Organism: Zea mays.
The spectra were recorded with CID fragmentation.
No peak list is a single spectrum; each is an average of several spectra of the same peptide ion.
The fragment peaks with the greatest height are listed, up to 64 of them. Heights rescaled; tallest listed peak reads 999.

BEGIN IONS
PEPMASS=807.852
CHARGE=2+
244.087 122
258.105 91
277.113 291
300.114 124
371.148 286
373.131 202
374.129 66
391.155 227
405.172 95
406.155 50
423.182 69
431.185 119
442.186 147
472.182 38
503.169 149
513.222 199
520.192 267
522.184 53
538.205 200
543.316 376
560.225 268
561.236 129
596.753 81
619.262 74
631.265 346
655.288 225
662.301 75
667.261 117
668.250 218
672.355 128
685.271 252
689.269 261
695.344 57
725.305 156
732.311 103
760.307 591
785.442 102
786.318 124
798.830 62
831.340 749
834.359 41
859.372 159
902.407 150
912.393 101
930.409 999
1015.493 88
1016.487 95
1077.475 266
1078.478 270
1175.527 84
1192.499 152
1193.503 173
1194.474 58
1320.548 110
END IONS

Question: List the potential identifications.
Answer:
#1 APDFEAEAVFDQEF [0.99]

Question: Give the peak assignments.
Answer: internal DQ (244.09), internal QE (258.11), y2-H2O (277.11), internal DQE (373.13), internal DQE iso1 (374.13), internal FDQ (391.16), y3-H2O (405.17), y3-NH3 (406.16), y3 (423.18), b4 (431.19), y4-H2O (520.19), y4 (538.21), b5 (560.23), b5 iso1 (561.24), b6 (631.27), y5-H2O (667.26), y5-NH3 (668.25), y5 (685.27), internal PDFEAE (689.27), a7 (732.31), b7 (760.31), parent-H2O 2+ (798.83), b8 (831.34), a9 (902.41), b9-H2O (912.39), b9 (930.41), b10 (1077.48), b10 iso1 (1078.48), b11 (1192.50), b11 iso1 (1193.50), b12 (1320.55)

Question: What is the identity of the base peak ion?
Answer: For m/z 930.409, the assignment is b9: the first 9 residues (APDFEAEAV), charge 1+.

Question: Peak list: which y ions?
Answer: y3, y4 and y5.

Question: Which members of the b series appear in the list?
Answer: b4, b5, b6, b7, b8, b9, b10, b11 and b12.